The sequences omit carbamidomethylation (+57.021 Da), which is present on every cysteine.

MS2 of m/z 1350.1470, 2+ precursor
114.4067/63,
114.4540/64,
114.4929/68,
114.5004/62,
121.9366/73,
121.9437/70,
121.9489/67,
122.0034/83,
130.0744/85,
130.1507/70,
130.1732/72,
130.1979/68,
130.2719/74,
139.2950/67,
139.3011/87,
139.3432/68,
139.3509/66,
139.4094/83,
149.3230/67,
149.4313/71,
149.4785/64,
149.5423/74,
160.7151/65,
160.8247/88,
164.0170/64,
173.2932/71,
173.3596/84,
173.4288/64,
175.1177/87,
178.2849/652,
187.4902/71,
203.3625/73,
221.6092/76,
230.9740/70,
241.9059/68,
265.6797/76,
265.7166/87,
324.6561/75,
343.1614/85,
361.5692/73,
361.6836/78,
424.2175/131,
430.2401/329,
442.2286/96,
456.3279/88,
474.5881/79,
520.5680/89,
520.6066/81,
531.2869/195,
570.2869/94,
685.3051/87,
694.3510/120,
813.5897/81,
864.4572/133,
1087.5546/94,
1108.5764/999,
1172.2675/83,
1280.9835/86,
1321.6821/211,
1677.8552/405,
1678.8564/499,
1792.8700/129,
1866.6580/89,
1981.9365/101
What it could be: {"SVSSVAGMGMDPSTAGGVPFGLYTPASR": "90%"}
PTMs: none | Cleavages seen: 8 of 27 | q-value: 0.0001 | Organism: Homo sapiens | Measured neutral mass: 2698.279 Da
Peak assignments: {"y1": 175.1177, "b4-H2O": 343.1614, "y4": 430.2401, "b5-H2O": 442.2286, "b7-H2O": 570.2869, "y6": 694.3510, "y8": 864.4572, "y10": 1108.5764, "y13": 1321.6821, "y17": 1677.8552, "y17+i": 1678.8564, "y18": 1792.8700}

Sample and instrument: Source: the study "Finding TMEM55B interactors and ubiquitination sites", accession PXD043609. The biological source of the sample is Homo sapiens. Experimental condition: strain: U2OS; material: cells; genotype: overexpression of TMEM55B-GFP; extract: GFP immunoprecipitation, gel bands. The digestion used trypsin. The fragmentation method was HCD, and the measurements were made on Orbitrap Fusion Lumos.